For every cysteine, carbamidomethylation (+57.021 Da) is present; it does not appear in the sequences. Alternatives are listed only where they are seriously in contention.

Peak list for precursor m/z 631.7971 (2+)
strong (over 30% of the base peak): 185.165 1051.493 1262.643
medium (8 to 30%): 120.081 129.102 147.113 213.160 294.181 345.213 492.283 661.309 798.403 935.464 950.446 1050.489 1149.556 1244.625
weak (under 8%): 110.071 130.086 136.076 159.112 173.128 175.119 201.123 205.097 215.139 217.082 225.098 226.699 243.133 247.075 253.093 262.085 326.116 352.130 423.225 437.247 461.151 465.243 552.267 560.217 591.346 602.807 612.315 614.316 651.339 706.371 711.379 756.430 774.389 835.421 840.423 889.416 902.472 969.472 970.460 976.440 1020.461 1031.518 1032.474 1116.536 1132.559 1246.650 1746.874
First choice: ELMDLPTCGAR, 0.90
Chemical formula: C51H87N15O18S2; Calculated monoisotopic mass: 1261.5795 Da; Precursor mass error: +0.1 ppm; Backbone bonds with an ion: 5 of 10; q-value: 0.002; Protein's organism: Homo sapiens; Neutral mass: 1261.580 Da; Order taken from the database: E1-L2, P6-A10
Assignments: 661.309 -> y_6, 215.139 -> a_2, 1020.461 -> y_9, 889.416 -> y_8, 774.389 -> y_7, 175.119 -> y_1, 243.133 -> b_2

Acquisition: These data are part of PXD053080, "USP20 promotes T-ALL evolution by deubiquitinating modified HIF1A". Sample origin: Homo sapiens. Recorded for this sample: material: cell lysate immunoprecipitate; genotype: USP20-Flag overexpression; treatment: control IgG pull-down. Protein digestion was performed with trypsin. The experiment used Orbitrap Exploris 480 as its mass spectrometer. Processing: isotope clusters collapsed and converted to charge 1; other peaks left as measured.